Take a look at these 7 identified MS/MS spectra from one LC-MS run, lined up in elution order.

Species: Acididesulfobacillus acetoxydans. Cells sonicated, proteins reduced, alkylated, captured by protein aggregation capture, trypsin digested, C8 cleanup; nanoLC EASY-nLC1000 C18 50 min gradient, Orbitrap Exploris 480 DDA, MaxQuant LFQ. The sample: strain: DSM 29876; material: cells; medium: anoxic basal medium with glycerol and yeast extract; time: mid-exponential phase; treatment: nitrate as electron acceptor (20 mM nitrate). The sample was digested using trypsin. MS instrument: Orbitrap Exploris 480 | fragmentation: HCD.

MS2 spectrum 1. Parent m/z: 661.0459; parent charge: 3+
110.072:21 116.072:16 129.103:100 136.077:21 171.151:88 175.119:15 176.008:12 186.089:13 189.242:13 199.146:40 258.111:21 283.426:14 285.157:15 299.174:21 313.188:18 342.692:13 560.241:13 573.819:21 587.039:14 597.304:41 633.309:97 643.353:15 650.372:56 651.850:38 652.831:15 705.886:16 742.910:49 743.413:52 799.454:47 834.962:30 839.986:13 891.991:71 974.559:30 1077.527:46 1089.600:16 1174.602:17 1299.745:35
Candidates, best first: {"VVNALGQPIDGKGEIKTNK": "high"}
Peaks accounted for: 129.103 is y1-H2O | 171.151 is a2 | 186.089 is internal-NA | 199.146 is b2 | 285.157 is internal-VNA | 299.174 is internal-NAL | 313.188 is b3 | 650.372 is y12(2+) | 705.886 is y13-NH3(2+) | 742.910 is y14(2+) | 743.413 is y14(2+)+i | 799.454 is y15(2+) | 834.962 is y16(2+) | 891.991 is y17(2+) | 974.559 is y9 | 1089.600 is y10 | 1299.745 is y12

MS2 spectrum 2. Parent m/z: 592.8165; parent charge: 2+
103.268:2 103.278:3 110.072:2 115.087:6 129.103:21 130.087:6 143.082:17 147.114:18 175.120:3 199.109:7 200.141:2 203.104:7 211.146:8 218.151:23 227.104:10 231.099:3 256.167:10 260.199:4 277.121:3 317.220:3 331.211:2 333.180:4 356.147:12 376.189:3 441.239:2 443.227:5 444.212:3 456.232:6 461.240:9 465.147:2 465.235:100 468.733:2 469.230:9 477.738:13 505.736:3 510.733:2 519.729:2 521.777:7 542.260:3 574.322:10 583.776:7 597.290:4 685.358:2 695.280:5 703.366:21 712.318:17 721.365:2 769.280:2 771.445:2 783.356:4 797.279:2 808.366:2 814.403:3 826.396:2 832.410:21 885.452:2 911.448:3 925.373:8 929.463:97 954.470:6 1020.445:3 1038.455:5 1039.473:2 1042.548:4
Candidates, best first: {"AALPEEIQDAK": "very high"}
Peaks accounted for: 115.087 is a2 | 129.103 is y1-H2O | 130.087 is y1-NH3 | 143.082 is b2 | 147.114 is y1 | 199.109 is internal-PE-CO | 200.141 is y2-H2O | 211.146 is internal-LP | 218.151 is y2 | 227.104 is internal-PE | 256.167 is b3 | 333.180 is y3 | 356.147 is internal-PEE | 443.227 is y4-H2O | 444.212 is y4-NH3 | 456.232 is y8-H2O(2+) | 461.240 is y4 | 465.235 is y8(2+) | 469.230 is internal-LPEE | 521.777 is y9(2+) | 574.322 is y5 | 597.290 is internal-PEEIQ | 685.358 is y6-H2O | 703.366 is y6 | 712.318 is internal-PEEIQD | 814.403 is y7-H2O | 832.410 is y7 | 911.448 is y8-H2O | 929.463 is y8 | 1042.548 is y9

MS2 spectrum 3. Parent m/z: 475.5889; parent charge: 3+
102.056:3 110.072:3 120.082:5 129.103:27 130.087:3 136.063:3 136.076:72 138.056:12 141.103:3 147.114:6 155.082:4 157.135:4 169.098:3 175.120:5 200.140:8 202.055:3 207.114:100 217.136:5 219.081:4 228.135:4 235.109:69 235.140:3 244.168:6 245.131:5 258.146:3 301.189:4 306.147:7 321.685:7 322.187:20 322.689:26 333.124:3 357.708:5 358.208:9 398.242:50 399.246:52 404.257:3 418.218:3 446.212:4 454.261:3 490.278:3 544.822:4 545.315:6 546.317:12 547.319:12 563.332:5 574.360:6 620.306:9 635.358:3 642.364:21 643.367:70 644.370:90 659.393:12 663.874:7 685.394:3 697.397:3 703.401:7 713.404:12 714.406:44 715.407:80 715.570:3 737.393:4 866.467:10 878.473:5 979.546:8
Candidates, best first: {"AM[Oxidation]NILYEGIKEK": "high"}
Peaks accounted for: 102.056 is imm E | 129.103 is y1-H2O | 130.087 is y1-NH3 | 136.076 is imm Y | 147.114 is y1 | 155.082 is b2-CH4SO | 219.081 is b2 | 258.146 is y2-H2O | 333.124 is b3 | 404.257 is y3 | 446.212 is b4 | 490.278 is y8(2+) | 574.360 is y5 | 685.394 is y6-H2O | 703.401 is y6 | 866.467 is y7 | 979.546 is y8
Likely co-fragmented peptide: AYAPFPGPK, 2+, precursor 474.26. Ions: 235.109 is b2 | 244.168 is y2 | 301.189 is y3 | 306.147 is b3 | 398.242 is y4 | 545.315 is y5 | 642.364 is y6 | 713.404 is y7

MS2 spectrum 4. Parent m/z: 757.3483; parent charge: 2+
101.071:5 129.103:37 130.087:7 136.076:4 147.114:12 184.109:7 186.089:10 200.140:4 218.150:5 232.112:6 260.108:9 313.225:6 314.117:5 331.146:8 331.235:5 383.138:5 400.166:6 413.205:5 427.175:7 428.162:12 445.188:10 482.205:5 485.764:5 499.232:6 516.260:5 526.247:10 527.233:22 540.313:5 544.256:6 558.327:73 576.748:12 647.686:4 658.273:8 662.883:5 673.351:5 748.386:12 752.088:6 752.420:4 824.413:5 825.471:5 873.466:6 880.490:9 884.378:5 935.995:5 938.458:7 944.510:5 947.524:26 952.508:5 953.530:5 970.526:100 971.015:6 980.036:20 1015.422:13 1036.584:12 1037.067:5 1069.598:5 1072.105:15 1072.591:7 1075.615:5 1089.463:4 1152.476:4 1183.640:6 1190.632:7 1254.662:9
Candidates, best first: {"VVYHMENTDMFK": "high"}
Peaks accounted for: 129.103 is y1-H2O | 130.087 is y1-NH3 | 136.076 is imm Y | 147.114 is y1 | 658.273 is y10(2+) | 884.378 is y7 | 1015.422 is y8 | 1089.463 is b9 | 1152.476 is y9
Likely co-fragmented peptide: QMANVPSLDPGGTVK, 2+, precursor 757.39. Ions: 260.108 is b2 | 445.188 is b4 | 544.256 is b5 | 673.351 is y7 | 873.466 is y9 | 1254.662 is y13

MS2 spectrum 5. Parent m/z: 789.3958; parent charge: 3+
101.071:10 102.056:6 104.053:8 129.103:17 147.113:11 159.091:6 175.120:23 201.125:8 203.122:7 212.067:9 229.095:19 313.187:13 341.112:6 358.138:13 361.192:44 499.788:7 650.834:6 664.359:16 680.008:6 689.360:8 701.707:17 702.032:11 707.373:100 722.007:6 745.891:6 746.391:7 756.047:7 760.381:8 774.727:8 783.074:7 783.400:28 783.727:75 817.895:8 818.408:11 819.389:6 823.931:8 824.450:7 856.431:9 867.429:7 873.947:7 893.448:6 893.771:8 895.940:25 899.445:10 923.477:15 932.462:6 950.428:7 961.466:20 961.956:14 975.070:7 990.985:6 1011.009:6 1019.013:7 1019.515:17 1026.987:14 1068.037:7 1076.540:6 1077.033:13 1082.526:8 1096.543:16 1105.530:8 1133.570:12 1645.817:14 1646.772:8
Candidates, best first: {"MDEKSERIPLTVMDFNRER": "high"}
Peaks accounted for: 102.056 is imm E | 104.053 is imm M | 175.120 is y1 | 361.192 is y5(2+) | 650.834 is b11(2+) | 664.359 is y16(3+) | 689.360 is y11(2+) | 707.373 is y17(3+) | 745.891 is y12(2+) | 746.391 is y12(2+)+i | 783.400 is precursor-H2O(3+) | 783.727 is precursor-NH3(3+) | 819.389 is y6-NH3 | 823.931 is y13(2+) | 923.477 is y15-NH3(2+) | 950.428 is y7-NH3 | 1096.543 is b18(2+) | 1645.817 is b14

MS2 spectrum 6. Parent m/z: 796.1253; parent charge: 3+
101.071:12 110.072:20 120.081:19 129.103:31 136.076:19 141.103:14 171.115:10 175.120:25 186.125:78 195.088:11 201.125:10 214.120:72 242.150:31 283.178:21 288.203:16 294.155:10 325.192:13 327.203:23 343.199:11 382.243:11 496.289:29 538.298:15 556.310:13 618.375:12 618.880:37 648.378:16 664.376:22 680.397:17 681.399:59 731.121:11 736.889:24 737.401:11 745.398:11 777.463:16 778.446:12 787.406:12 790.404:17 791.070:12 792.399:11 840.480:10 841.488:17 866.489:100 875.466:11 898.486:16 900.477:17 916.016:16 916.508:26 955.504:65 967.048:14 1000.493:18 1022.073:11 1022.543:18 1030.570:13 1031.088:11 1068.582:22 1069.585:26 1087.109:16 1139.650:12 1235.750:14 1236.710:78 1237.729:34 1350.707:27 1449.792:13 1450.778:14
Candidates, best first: {"NVLQTVPGKVNPALGSYGVFGLR": "high"}
Peaks accounted for: 101.071 is imm Q | 120.081 is imm F | 136.076 is imm Y | 171.115 is internal-LG | 175.120 is y1 | 186.125 is a2 | 201.125 is internal-TV | 214.120 is b2 | 242.150 is internal-LQ | 283.178 is internal-PGK | 288.203 is y2 | 327.203 is b3 | 343.199 is internal-LQT | 382.243 is internal-VPGK | 496.289 is internal-PGKVN | 538.298 is b5-H2O | 556.310 is b5 | 648.378 is y6 | 866.489 is y17(2+) | 898.486 is y8 | 916.016 is y18(2+) | 955.504 is y9 | 1022.073 is y20-NH3(2+) | 1030.570 is y20(2+) | 1068.582 is y10 | 1069.585 is y10+i | 1087.109 is y21(2+) | 1350.707 is y13 | 1449.792 is y14

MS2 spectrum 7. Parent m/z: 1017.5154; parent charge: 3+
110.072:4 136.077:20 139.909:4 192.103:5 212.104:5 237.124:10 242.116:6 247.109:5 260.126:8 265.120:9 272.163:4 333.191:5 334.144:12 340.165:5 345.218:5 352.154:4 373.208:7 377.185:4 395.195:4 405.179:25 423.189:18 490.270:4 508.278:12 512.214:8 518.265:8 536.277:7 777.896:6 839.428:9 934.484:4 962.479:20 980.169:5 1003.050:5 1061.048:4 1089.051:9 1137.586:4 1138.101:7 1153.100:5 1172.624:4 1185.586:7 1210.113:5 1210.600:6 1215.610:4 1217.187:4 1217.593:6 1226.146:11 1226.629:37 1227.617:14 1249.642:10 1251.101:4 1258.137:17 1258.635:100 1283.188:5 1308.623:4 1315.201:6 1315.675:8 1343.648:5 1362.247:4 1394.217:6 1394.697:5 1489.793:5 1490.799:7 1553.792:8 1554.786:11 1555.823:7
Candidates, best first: {"YTSALPNQGDLSLHPIGTGPFM[Oxidation]FKEWK": "high"}
Peaks accounted for: 110.072 is imm H | 136.077 is imm Y | 237.124 is a2 | 242.116 is internal-TSA-H2O | 247.109 is b2-H2O | 260.126 is internal-TSA | 265.120 is b2 | 272.163 is internal-SAL | 333.191 is y2 | 334.144 is b3-H2O | 340.165 is internal-PNQ | 352.154 is b3 | 373.208 is internal-TSAL | 395.195 is a4 | 405.179 is b4-H2O | 423.189 is b4 | 508.278 is a5 | 512.214 is internal-PNQGD | 518.265 is b5-H2O | 536.277 is b5 | 1185.586 is y9 | 1258.137 is y22(2+) | 1343.648 is y11 | 1489.793 is y13-CH4SO | 1490.799 is y13-CH4SO+i | 1553.792 is y13 | 1554.786 is y13+i